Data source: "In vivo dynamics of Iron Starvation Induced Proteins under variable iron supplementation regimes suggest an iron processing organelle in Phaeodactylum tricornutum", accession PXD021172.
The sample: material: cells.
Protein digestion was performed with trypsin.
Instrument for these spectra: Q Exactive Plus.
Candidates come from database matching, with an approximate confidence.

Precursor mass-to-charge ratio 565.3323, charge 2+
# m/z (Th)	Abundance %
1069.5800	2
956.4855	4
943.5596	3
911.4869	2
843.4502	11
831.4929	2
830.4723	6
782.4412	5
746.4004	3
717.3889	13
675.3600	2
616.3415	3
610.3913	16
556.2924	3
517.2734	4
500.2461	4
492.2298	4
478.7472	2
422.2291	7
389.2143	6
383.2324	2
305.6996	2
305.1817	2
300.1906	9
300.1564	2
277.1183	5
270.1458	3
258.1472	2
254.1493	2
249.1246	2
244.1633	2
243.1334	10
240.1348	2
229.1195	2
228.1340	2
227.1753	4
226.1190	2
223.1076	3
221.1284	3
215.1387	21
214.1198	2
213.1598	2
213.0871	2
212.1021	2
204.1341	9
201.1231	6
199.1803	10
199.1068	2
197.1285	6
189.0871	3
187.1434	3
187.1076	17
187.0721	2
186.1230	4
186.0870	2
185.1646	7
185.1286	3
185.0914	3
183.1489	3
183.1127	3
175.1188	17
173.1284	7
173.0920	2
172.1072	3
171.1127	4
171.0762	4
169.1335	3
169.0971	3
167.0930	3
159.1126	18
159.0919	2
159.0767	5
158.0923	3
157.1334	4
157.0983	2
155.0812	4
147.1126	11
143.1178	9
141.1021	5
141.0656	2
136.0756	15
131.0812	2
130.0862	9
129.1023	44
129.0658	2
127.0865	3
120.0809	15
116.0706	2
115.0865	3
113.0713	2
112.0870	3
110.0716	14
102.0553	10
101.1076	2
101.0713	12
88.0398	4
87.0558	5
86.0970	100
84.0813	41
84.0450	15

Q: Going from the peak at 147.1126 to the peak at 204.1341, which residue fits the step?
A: The match is glycine (G): gap 57.0215, residue mass 57.0215.

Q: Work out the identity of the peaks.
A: 147.11 is y1 +K, 204.13 is y2 +G, 389.21 is y4 +GQ, 517.27 is y5 +Q, 616.34 is y6 +V, 717.39 is y7 +T, 830.47 is y8 +I, 943.56 is y9 +I, 187.11 is b2 +SV, 300.19 is b3 +I, 129.10 is y1-H2O, 130.09 is y1-NH3, 186.12 is y2-H2O, 500.25 is y5-NH3, 169.10 is b2-H2O, 159.11 is a2, 84.05 is Imm-Q-NH3, 84.08 is Imm-K-NH3, 86.10 is Imm-L/I, 101.07 is Imm-Q, 101.11 is Imm-K

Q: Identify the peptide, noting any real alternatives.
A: SVIITVQGQGK
Estimated confidence: confident

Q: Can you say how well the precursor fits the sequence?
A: By calculation the m/z is 565.3324, which means an error of -0.2 ppm.